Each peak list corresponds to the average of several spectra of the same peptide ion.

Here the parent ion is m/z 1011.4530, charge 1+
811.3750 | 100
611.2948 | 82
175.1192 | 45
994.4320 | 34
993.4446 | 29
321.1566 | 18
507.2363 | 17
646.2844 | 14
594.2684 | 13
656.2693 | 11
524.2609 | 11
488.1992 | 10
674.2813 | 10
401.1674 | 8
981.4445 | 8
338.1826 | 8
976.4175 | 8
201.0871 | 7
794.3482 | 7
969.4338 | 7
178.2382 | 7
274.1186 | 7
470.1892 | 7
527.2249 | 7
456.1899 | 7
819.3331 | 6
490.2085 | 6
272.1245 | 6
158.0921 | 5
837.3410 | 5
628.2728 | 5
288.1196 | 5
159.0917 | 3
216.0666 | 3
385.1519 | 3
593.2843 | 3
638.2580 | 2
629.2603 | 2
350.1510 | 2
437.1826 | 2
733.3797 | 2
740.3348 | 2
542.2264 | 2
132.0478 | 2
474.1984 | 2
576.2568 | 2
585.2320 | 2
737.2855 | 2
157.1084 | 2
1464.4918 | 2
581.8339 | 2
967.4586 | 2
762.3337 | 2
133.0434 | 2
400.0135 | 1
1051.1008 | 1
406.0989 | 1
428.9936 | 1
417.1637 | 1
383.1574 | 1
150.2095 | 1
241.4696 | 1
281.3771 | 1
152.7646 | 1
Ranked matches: {"AEAESWYR": "99%"}
Mods: none | Calculated monoisotopic mass: 1010.4458 Da | Order not shown by the fragments: A1-E2
Annotation: 157.11 y1-H2O; 159.09 immonium W; 175.12 y1; 201.09 b2; 272.12 b3; 274.12 int(SW); 288.12 int(AES); 338.18 y2; 350.15 int(WY); 383.16 b4-H2O; 401.17 b4; 417.16 int(EAES); 437.18 int(SWY); 470.19 b5-H2O; 474.20 int(AESW); 488.20 b5; 524.26 y3; 593.28 y4-H2O; 594.27 y4-NH3; 611.29 y4; 646.28 a6; 656.27 b6-H2O; 674.28 b6; 740.33 y5; 794.35 y6-NH3; 811.38 y6; 819.33 b7-H2O; 837.34 b7; 993.44 precursor-H2O; 994.43 precursor-NH3

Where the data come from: The analysed material came from Homo sapiens. Peptide fragmentation: HCD.